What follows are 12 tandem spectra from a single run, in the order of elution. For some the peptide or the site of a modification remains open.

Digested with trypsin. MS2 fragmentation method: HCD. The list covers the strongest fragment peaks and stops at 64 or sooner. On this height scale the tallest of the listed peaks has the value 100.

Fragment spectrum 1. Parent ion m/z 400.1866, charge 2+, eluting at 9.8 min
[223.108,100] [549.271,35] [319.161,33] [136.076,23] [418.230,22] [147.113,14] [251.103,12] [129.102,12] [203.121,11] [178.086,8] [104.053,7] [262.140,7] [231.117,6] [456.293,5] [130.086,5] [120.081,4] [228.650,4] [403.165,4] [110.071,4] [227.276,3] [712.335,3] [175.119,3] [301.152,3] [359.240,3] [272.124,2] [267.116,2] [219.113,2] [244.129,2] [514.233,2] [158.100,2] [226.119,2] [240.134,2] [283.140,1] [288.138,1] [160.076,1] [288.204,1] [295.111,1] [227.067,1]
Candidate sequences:
#1 SYMVGDK, probability 99%
Modifications: none
Cleavages seen: 6 of 6
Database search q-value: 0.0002
Order not fixed by the main ion series: none
Annotation:
104.05 → immonium M
129.10 → y1-18
130.09 → y1-17
136.08 → immonium Y
147.11 → y1
203.12 → int(MV-28)
223.11 → a2
231.12 → int(MV)
244.13 → y2-18
251.10 → b2
262.14 → y2
267.12 → int(YM-28)
272.12 → int(VGD)
288.14 → int(MVG)
295.11 → int(YM)
301.15 → y3-18
319.16 → y3
403.17 → int(MVGD)
418.23 → y4
549.27 → y5
712.34 → y6

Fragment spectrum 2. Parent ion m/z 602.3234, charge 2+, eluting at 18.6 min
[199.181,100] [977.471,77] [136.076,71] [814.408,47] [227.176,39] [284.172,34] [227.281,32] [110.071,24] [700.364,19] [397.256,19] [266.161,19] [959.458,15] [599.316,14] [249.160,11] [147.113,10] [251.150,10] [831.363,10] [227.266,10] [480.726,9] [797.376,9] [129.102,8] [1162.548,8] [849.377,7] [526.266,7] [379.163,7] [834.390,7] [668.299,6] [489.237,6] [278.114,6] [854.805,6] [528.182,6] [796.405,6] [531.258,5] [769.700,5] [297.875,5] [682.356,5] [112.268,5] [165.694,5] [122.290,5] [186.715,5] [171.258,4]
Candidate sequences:
#1 LLYNTSDLHK, probability 99%
Modifications: none
Cleavages seen: 7 of 9
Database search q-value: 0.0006
Order not fixed by the main ion series: S6-D7
Annotation:
110.07 → immonium H
129.10 → y1-18
136.08 → immonium Y
147.11 → y1
199.18 → a2
227.18 → b2
251.15 → int(LH)
266.16 → y2-18
278.11 → int(YN)
284.17 → y2
379.16 → int(YNT)
397.26 → y3
480.73 → y8-17^2
489.24 → y8^2
599.32 → y5
682.36 → y6-18
700.36 → y6
797.38 → y7-17
814.41 → y7
959.46 → y8-18
977.47 → y8

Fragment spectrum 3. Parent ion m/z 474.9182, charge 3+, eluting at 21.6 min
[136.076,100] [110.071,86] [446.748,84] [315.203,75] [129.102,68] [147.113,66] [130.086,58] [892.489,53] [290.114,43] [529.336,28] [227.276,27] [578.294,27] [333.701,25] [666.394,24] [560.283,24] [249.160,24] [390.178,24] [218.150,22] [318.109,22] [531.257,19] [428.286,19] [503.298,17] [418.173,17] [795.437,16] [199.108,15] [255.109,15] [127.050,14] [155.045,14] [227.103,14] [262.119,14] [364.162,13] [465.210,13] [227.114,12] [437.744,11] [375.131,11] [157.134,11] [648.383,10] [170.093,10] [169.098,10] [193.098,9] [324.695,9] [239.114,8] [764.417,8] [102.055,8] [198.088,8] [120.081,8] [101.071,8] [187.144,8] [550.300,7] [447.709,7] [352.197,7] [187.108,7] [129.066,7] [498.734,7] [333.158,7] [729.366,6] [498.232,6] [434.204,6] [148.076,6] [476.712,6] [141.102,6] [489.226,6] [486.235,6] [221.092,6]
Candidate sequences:
#1 GAS(-18.01)GYLPEHTLPAK, probability 85%
Modifications: dehydration on S3
Cleavages seen: 12 of 13
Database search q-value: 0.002
Order not fixed by the main ion series: G1-A2
Annotation:
101.07 → a2
102.06 → immonium E
110.07 → immonium H
127.05 → int(S(-18.01)G)
129.07 → b2
129.10 → y1-18
130.09 → y1-17
136.08 → immonium Y
141.10 → int(PA-28)
147.11 → y1
169.10 → int(PA)
170.09 → a3
193.10 → int(GY-28)
198.09 → b3
199.11 → int(PE-28)
218.15 → y2
221.09 → int(GY)
227.10 → int(PE)
227.11 → a4
239.11 → int(HT)
255.11 → b4
290.11 → int(S(-18.01)GY)
315.20 → y3
324.70 → y6-18^2
333.70 → y6^2
352.20 → int(HTL)
364.16 → int(PEH)
390.18 → a5
418.17 → b5
428.29 → y4
437.74 → y8-18^2
446.75 → y8^2
447.71 → b9^2
465.21 → int(PEHT)
489.23 → b10-18^2
498.23 → b10^2
498.73 → b10^2 M+1
529.34 → y5
531.26 → b6
578.29 → int(PEHTL)
648.38 → y6-18
666.39 → y6
795.44 → y7
892.49 → y8

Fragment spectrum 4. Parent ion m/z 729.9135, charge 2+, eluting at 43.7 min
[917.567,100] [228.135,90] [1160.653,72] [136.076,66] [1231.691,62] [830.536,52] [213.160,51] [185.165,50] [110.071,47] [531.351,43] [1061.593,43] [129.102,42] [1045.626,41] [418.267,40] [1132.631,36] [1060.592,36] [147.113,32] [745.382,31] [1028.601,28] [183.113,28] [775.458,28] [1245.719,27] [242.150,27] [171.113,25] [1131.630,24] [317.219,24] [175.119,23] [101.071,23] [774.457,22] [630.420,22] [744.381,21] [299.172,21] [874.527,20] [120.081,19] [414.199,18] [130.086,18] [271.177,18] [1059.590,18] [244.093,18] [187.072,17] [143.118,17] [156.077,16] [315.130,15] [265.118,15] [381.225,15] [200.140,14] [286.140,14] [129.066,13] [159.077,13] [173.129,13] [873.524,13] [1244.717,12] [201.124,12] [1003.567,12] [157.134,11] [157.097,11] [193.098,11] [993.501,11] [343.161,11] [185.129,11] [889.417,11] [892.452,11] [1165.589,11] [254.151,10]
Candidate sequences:
#1 AGVADQSVTVLTGIK, probability 99%
Modifications: none
Cleavages seen: 11 of 14
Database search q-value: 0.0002
Order not fixed by the main ion series: A1-G2, V8-T9, G13-I14
Annotation:
101.07 → a2
129.07 → b2
129.10 → y1-18
130.09 → y1-17
143.12 → int(VA-28)
147.11 → y1
157.10 → int(GV)
159.08 → int(TG)
171.11 → int(VA)
173.13 → int(VT-28)
183.11 → int(VT-18)
185.17 → int(VL-28)
187.07 → int(AD)
200.14 → a3
201.12 → int(VT)
213.16 → int(VL)
228.14 → b3
244.09 → int(DQ)
271.18 → a4
286.14 → int(VAD)
299.17 → b4
315.13 → int(ADQ)
317.22 → y3
343.16 → int(GVAD)
414.20 → b5
418.27 → y4
531.35 → y5
630.42 → y6
830.54 → y8
917.57 → y9
1028.60 → y10-17
1045.63 → y10
1160.65 → y11
1231.69 → y12

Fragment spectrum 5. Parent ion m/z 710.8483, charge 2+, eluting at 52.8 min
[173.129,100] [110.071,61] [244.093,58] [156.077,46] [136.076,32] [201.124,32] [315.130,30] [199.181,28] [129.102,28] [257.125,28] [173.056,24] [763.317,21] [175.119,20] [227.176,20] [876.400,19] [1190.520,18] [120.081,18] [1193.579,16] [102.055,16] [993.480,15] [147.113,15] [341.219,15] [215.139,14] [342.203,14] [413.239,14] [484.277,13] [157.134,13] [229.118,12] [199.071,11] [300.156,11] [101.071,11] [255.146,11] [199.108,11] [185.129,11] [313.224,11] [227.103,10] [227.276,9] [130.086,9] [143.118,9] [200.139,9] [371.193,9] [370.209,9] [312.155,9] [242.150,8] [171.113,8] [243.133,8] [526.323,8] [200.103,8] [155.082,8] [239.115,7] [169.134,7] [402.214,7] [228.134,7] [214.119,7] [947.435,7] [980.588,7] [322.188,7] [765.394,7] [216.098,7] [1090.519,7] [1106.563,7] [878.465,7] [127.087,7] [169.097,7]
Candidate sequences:
#1 DGAALGYSHGFNIV, probability 80%
Annotation:
110.07 → immonium H
120.08 → immonium F
136.08 → immonium Y
173.06 → b2
200.10 → int(GAA)
216.10 → a3
242.15 → int(ALG)
244.09 → b3
315.13 → b4
993.48 → y9
1106.56 → y10
1190.52 → b12

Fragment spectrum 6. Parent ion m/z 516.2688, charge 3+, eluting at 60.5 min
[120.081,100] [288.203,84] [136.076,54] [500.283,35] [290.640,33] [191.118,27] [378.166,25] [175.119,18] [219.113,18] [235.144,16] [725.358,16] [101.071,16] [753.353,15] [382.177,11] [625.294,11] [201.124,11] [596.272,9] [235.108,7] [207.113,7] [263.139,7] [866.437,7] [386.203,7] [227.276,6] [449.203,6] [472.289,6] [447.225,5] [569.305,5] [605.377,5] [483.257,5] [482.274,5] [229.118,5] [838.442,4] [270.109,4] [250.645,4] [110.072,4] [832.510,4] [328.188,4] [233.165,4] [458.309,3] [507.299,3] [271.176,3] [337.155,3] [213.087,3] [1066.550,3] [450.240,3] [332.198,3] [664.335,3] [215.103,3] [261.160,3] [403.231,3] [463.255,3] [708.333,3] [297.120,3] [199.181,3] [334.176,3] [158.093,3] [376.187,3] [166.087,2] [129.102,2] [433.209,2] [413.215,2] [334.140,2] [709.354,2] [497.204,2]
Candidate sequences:
#1 FAYVDILQN(-17.03)PDIR, probability 55%
#2 FAYVDILQ(-17.03)NPDIR, probability 20%
Too few site-determining ions to place the modification firmly.
Annotation (top candidate):
101.07 → immonium Q
120.08 → immonium F
136.08 → immonium Y
158.09 → y1-17
175.12 → y1
191.12 → a2
201.12 → int(DI-28)
207.11 → int(AY-28)
213.09 → int(PD)
215.10 → int(VD)
219.11 → b2
229.12 → int(DI)
235.11 → int(AY)
235.14 → int(YV-28)
250.65 → y4^2
263.14 → int(YV)
271.18 → y2-17
288.20 → y2
290.64 → y5-17^2
328.19 → int(VDI)
334.18 → int(AYV)
378.17 → int(YVD)
382.18 → b3
386.20 → y3-17
403.23 → y3
449.20 → int(AYVD)
482.27 → y4-18
483.26 → y4-17
500.28 → y4
596.27 → b5
708.33 → y6-17
709.35 → b6
725.36 → y6
838.44 → y7
1066.55 → y9

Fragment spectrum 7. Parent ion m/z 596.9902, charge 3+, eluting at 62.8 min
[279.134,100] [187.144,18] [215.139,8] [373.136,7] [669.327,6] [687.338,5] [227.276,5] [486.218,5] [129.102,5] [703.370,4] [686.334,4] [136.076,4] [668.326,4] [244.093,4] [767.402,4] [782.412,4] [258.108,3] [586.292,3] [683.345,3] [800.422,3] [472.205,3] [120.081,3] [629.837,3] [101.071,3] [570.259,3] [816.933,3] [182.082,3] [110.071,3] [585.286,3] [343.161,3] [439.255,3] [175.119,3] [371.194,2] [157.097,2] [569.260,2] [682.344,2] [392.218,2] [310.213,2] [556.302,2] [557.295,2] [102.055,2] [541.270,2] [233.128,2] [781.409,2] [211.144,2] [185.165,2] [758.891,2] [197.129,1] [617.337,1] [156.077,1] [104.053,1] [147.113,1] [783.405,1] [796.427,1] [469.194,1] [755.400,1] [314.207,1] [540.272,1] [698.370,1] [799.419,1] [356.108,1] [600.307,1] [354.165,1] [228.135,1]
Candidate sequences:
#1 (+43.01)-IVQFFAQRPQVQER, probability 40%
Annotation:
101.07 → immonium Q
102.06 → immonium E
120.08 → immonium F
129.10 → a1
157.10 → b1
175.12 → y1
556.30 → y9^2
557.30 → b9-17^2
629.84 → b10^2
703.37 → y11^2
758.89 → y12-17^2
767.40 → y12^2
816.93 → y13^2

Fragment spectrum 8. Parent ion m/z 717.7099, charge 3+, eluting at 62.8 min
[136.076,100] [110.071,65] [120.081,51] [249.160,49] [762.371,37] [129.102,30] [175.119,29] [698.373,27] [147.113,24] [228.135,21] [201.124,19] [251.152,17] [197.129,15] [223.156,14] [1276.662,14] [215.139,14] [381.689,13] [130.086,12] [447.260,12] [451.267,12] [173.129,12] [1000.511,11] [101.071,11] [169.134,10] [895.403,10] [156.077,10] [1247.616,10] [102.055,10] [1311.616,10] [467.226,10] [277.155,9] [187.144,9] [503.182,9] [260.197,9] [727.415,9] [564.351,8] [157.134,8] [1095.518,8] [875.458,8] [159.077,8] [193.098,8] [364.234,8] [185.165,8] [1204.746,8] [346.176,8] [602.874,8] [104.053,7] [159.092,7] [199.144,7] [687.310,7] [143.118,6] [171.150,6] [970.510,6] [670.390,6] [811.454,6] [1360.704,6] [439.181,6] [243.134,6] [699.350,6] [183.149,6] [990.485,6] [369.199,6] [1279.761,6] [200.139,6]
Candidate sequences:
#1 IYSLLHLTGYDLPM(+15.99)EELK, probability 90%
Modifications: oxidation on M14
Cleavages seen: 8 of 17
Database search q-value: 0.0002
Order not fixed by the main ion series: I1-Y2, S3-H6, T8-Y10, P13-E16
Annotation:
102.06 → immonium E
104.05 → immonium M
110.07 → immonium H
129.10 → y1-18
130.09 → y1-17
136.08 → immonium Y
147.11 → y1
159.08 → int(TG)
173.13 → int(SL-28)
187.14 → int(LT-28)
197.13 → int(LT-18)
201.12 → int(SL)
215.14 → int(LT)
223.16 → int(LH-28)
243.13 → int(EL)
249.16 → a2
251.15 → int(LH)
260.20 → y2
277.16 → b2
346.18 → b3-18
364.23 → int(LLH)
381.69 → y6^2
451.27 → int(SLLH)
503.18 → int(PM(+15.99)EE)
698.37 → y6-64
727.42 → b6
762.37 → y6
811.45 → y7-64
875.46 → y7
990.49 → y8
1247.62 → y11-64
1276.66 → b11
1311.62 → y11
1360.70 → y12-64

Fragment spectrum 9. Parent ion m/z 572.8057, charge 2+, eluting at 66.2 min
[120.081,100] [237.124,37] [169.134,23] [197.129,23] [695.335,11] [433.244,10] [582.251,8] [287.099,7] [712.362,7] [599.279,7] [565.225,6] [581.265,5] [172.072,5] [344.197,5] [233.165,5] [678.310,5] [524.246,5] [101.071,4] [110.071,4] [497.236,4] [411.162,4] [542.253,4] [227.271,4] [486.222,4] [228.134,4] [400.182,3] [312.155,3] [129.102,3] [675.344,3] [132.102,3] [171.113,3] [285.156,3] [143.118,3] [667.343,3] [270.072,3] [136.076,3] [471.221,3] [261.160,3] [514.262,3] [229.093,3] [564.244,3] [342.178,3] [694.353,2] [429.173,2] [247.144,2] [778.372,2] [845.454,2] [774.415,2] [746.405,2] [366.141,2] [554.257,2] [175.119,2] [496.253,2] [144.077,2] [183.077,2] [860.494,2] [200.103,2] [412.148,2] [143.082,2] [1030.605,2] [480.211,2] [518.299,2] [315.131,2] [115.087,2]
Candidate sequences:
#1 EANNLGIPVFA, probability 99%
Modifications: none
Cleavages seen: 6 of 10
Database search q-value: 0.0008
Order not fixed by the main ion series: E1-N3, P8-V9, F10-A11
Annotation:
120.08 → immonium F
143.12 → int(LG-28)
169.13 → int(PV-28)
171.11 → int(LG)
183.08 → b2-18
197.13 → int(PV)
228.13 → int(NL)
229.09 → int(NN)
237.12 → y2
247.14 → int(VF)
285.16 → int(NLG)
315.13 → b3
342.18 → int(NNL)
344.20 → int(PVF)
411.16 → b4-18
412.15 → b4-17
429.17 → b4
433.24 → y4
514.26 → a5
524.25 → b5-18
542.25 → b5
581.27 → b6-18
582.25 → b6-17
599.28 → b6
694.35 → b7-18
695.34 → b7-17
712.36 → b7

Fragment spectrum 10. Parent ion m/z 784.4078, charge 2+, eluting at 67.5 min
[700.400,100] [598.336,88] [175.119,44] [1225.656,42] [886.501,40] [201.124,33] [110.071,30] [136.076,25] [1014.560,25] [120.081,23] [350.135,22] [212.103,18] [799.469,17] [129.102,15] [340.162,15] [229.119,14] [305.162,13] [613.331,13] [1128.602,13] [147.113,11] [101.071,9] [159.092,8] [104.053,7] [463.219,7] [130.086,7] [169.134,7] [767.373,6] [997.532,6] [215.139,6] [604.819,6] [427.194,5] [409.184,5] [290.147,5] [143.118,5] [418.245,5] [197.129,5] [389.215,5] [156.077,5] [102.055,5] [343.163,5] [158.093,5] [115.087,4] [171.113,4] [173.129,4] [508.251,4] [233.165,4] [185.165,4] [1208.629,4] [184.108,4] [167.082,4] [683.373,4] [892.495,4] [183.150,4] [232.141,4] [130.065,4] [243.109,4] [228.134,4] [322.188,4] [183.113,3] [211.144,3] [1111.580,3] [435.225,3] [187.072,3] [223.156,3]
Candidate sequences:
#1 DLNPNQSVPTLVDR, probability 99%
Modifications: none
Cleavages seen: 10 of 13
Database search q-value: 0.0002
Order not fixed by the main ion series: D1-L2, P9-L11
Annotation:
101.07 → immonium Q
158.09 → y1-17
169.13 → int(VP-28)
175.12 → y1
184.11 → int(NP-28)
197.13 → int(VP)
201.12 → a2
212.10 → int(NP)
215.14 → int(TL)
228.13 → int(LN)
229.12 → b2
243.11 → int(NQ)
290.15 → y2
340.16 → int(PNQ)
343.16 → b3
389.22 → y3
427.19 → int(PNQS)
604.82 → y11-17^2
613.33 → y11^2
683.37 → y6-17
700.40 → y6
799.47 → y7
886.50 → y8
997.53 → y9-17
1014.56 → y9
1111.58 → y10-17
1128.60 → y10
1208.63 → y11-17
1225.66 → y11

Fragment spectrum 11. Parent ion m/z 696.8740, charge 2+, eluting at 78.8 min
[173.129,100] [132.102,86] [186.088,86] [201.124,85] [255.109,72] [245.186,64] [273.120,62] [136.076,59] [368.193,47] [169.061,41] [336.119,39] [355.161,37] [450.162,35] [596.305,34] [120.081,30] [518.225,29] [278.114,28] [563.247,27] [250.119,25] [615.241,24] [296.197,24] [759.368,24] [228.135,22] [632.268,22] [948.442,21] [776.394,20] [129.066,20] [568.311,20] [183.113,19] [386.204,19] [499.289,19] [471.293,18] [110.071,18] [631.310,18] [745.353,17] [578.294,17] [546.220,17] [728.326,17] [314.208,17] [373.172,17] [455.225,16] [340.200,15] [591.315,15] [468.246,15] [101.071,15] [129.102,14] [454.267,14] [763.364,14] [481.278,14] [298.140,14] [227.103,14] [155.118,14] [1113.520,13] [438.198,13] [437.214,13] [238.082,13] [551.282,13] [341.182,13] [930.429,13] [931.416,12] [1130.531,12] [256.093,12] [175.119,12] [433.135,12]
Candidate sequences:
#1 GQSLLNYGDLSIL, probability 99%
Modifications: none
Cleavages seen: 8 of 12
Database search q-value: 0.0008
Order not fixed by the main ion series: G1-Q2, N6-Y7, G8-D9, L10-S11
Annotation:
101.07 → immonium Q
132.10 → y1
136.08 → immonium Y
169.06 → b2-17
173.13 → int(SL-28)
183.11 → int(SL-18)
186.09 → b2
201.12 → int(SL)
228.14 → int(LN)
245.19 → y2
250.12 → int(NY-28)
255.11 → b3-18
256.09 → b3-17
273.12 → b3
278.11 → int(NY)
314.21 → y3-18
336.12 → int(YGD)
368.19 → b4-18
373.17 → int(GDLS)
386.20 → b4
450.16 → int(NYGD)
471.29 → a5
481.28 → b5-18
499.29 → b5
596.31 → b6-17
759.37 → b7-17
776.39 → b7
930.43 → b9-18
931.42 → b9-17
948.44 → b9

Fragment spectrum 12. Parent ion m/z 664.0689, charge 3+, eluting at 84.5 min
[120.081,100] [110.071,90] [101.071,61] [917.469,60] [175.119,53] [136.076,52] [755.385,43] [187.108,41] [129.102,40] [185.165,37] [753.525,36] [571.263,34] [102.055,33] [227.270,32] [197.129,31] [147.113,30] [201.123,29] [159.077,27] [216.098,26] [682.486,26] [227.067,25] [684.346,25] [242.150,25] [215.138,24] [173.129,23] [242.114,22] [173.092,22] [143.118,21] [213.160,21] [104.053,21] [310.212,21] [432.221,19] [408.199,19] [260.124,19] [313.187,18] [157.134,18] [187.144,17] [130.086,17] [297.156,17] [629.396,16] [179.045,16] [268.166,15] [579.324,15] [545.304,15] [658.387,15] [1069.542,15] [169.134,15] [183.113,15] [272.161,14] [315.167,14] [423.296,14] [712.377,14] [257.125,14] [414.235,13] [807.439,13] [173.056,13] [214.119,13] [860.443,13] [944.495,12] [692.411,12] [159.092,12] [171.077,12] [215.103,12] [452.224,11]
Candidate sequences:
#1 (+43.01)-HAGVYIALQQIAPVLLLK, probability 40%
Annotation:
101.07 → immonium Q
110.07 → immonium H
129.10 → y1-18
130.09 → y1-17
136.08 → immonium Y
147.11 → y1
187.14 → y3^2
268.17 → int(APV)
310.21 → int(PVL)
313.19 → int(ALQ)
408.20 → b4
423.30 → int(PVLL)
571.26 → b5
658.39 → p-17^3
682.49 → y6
684.35 → b6
753.53 → y7
755.39 → b7